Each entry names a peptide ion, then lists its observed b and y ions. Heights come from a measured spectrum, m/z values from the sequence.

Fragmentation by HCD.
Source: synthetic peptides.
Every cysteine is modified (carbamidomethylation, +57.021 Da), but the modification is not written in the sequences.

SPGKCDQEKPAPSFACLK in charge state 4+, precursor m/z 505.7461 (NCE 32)
147.113, 16.00 = y1
185.092, 22.00 = b2
242.114, 3.00 = b3
260.197, 18.99 = y2
319.670, 10.00 = y5++
323.137, 4.00 = b6++
370.208, 5.00 = b4
376.510, 4.00 = b10+++
387.166, 2.00 = b7++
400.189, 3.00 = b11+++
411.713, 35.01 = y7++
420.228, 38.99 = y3
432.540, 13.00 = b12+++
451.687, 2.00 = b8++
461.550, 3.00 = b13+++
491.265, 100.00 = y4
495.758, 6.00 = y9++
515.735, 7.00 = b9++
530.239, 2.00 = b5
534.252, 2.00 = b15+++
559.805, 3.00 = y10++
564.261, 12.00 = b10++
599.780, 62.99 = b11++
612.631, 20.00 = y16+++
624.326, 1.00 = y11++
638.333, 64.99 = y5
644.982, 13.00 = y17+++
648.306, 9.00 = b12++
688.356, 1.00 = y12++
691.822, 25.00 = b13++
725.365, 58.98 = y6
745.869, 3.00 = y13++
765.356, 4.00 = b14++
773.325, 3.00 = b7
800.875, 1.00 = b15++
822.418, 26.00 = y7
825.884, 6.00 = y14++
893.455, 3.00 = y8
902.367, 10.00 = b8
918.443, 1.00 = y16++
990.508, 15.00 = y9
1030.462, 6.00 = b9

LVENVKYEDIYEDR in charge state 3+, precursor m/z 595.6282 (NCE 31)
175.119, 22.00 = y1
213.160, 38.99 = b2
290.146, 20.00 = y2
291.630, 5.00 = y4++
342.202, 4.00 = b3
419.188, 18.99 = y3
456.245, 3.00 = b4
545.774, 1.00 = b9++
555.314, 4.00 = b5
582.252, 58.98 = y4
615.786, 33.01 = y9++
665.320, 10.00 = y10++
695.336, 29.00 = y5
722.341, 21.00 = y11++
786.862, 100.00 = y12++
810.363, 28.00 = y6
836.397, 43.99 = y13++
939.405, 35.01 = y7
1090.542, 11.00 = b9
1102.469, 71.00 = y8
1230.564, 23.00 = y9
1329.632, 4.00 = y10

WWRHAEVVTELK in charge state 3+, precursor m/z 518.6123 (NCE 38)
147.113, 85.01 = y1
260.197, 79.00 = y2
295.181, 1.00 = y5++
333.667, 12.00 = b4++
369.185, 21.00 = b5++
373.166, 4.00 = b2
389.239, 9.00 = y3
433.706, 100.00 = b6++
483.241, 73.00 = b7++
490.287, 32.01 = y4
513.285, 8.00 = y9++
529.267, 17.00 = b3
532.775, 18.01 = b8++
583.299, 6.00 = b9++
589.356, 22.00 = y5
591.336, 8.00 = y10++
647.820, 3.00 = b10++
666.326, 16.00 = b4
684.375, 17.00 = y11++
688.424, 13.00 = y6
737.363, 8.00 = b5
817.467, 5.00 = y7
866.406, 32.01 = b6
888.504, 3.00 = y8
965.474, 15.00 = b7
1064.542, 5.00 = b8
1165.590, 2.00 = b9
1294.633, 4.00 = b10

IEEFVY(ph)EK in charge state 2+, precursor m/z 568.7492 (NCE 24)
147.113, 5.00 = y1
243.134, 83.01 = b2
276.155, 5.00 = y2
372.177, 24.00 = b3
383.165, 2.00 = y5++
447.686, 5.00 = y6++
512.207, 5.00 = y7++
519.185, 30.00 = y3
618.253, 25.00 = y4
765.322, 49.00 = y5
894.365, 100.00 = y6
990.386, 2.00 = b7
1023.407, 34.01 = y7

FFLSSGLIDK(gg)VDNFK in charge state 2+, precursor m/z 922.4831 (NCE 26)
147.113, 8.00 = y1
294.181, 13.00 = y2
295.144, 100.00 = b2
408.224, 50.00 = y3
495.260, 20.00 = b4
523.251, 35.01 = y4
582.292, 7.00 = b5
622.320, 25.00 = y5
631.841, 3.00 = y10++
639.314, 13.00 = b6
675.357, 12.00 = y11++
718.875, 48.00 = y12++
752.398, 26.00 = b7
775.415, 95.02 = y13++
848.949, 17.00 = y14++
849.430, 14.00 = b14++
864.457, 32.01 = y6
865.482, 45.00 = b8
979.484, 87.01 = y7
1092.568, 72.02 = y8
1205.652, 23.00 = y9
1222.647, 9.00 = b10
1262.674, 66.02 = y10
1321.715, 14.00 = b11
1349.706, 52.00 = y11
1436.738, 74.02 = y12
1549.822, 21.00 = y13
1550.785, 13.00 = b13
1697.853, 3.00 = b14

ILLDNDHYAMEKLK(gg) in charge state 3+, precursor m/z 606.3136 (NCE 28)
227.175, 18.99 = b2
261.156, 13.00 = y1
374.240, 7.00 = y2
502.335, 4.00 = y3
567.292, 3.00 = y8++
631.377, 3.00 = y4
681.827, 10.00 = y10++
739.341, 21.00 = y11++
762.418, 4.00 = y5
795.883, 100.00 = y12++
833.455, 9.00 = y6
852.425, 36.01 = y13++
996.518, 7.00 = y7
1133.577, 2.00 = y8

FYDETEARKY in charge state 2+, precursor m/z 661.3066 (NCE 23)
310.176, 10.00 = y2
311.139, 33.01 = b2
426.166, 24.00 = b3
448.727, 9.00 = y7++
506.241, 32.01 = y8++
537.314, 13.00 = y4
555.209, 8.00 = b4
570.770, 15.00 = b9++
587.772, 30.00 = y9++
666.357, 17.00 = y5
767.405, 28.00 = y6
896.447, 24.00 = y7
1011.474, 100.00 = y8
1012.437, 36.01 = b8
1174.537, 10.00 = y9

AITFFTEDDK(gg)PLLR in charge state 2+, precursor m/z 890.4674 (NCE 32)
175.119, 15.00 = y1
185.128, 27.00 = b2
286.176, 30.00 = b3
288.203, 3.00 = y2
433.245, 6.00 = b4
498.340, 46.00 = y4
600.815, 3.00 = y9++
674.349, 13.00 = y10++
740.478, 41.99 = y5
747.883, 4.00 = y11++
798.407, 3.00 = y12++
855.505, 30.00 = y6
970.532, 33.01 = y7
1099.574, 49.00 = y8
1200.622, 100.00 = y9
1347.690, 66.99 = y10
1494.759, 20.00 = y11
1595.806, 13.00 = y12

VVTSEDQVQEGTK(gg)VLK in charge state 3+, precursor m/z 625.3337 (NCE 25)
147.113, 7.00 = y1
199.144, 30.00 = b2
260.197, 4.00 = y2
300.192, 3.00 = b3
679.867, 4.00 = y11++
702.451, 2.00 = y5
744.389, 5.00 = y12++
759.352, 4.00 = b7
759.472, 12.00 = y6
787.905, 11.00 = y13++
838.429, 100.00 = y14++
858.420, 3.00 = b8
887.963, 8.00 = y15++
1016.573, 18.01 = y8
1115.642, 7.00 = y9

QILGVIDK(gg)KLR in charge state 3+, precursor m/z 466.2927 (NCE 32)
175.119, 16.00 = y1
242.150, 6.00 = b2
288.203, 18.01 = y2
329.722, 40.99 = y4++
387.235, 17.00 = y5++
416.298, 18.99 = y3
443.777, 58.01 = y6++
493.311, 52.00 = y7++
521.822, 100.00 = y8++
578.364, 54.98 = y9++
624.408, 1.00 = b6
634.906, 2.00 = y10++
658.436, 23.00 = y4
739.435, 1.00 = b7
773.463, 58.01 = y5
886.547, 33.01 = y6
985.615, 3.00 = y7
1042.637, 8.00 = y8

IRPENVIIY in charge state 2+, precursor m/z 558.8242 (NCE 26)
182.081, 18.01 = y1
270.192, 2.00 = b2
295.165, 29.00 = y2
355.203, 16.00 = b6++
411.745, 21.00 = b7++
468.287, 12.00 = b8++
610.331, 6.00 = b5
709.399, 50.98 = b6
822.483, 100.00 = b7
935.567, 27.00 = b8

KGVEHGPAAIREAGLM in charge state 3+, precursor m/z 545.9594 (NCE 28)
150.058, 52.98 = y1
263.142, 5.00 = y2
276.150, 4.00 = b5++
304.661, 5.00 = b6++
353.188, 4.00 = b7++
388.706, 7.00 = b8++
414.235, 2.00 = b4
424.225, 5.00 = b9++
480.767, 1.00 = b10++
514.781, 10.00 = y10++
543.292, 4.00 = y11++
551.294, 10.00 = b5
558.817, 2.00 = b11++
608.315, 8.00 = b6
611.822, 2.00 = y12++
658.857, 7.00 = b13++
676.345, 6.00 = y6
687.368, 56.98 = b14++
725.877, 2.00 = y14++
743.910, 100.00 = b15++
754.388, 24.00 = y15++
789.429, 6.00 = y7
860.466, 7.00 = y8
931.503, 5.00 = y9
1028.556, 4.00 = y10
1085.577, 3.00 = y11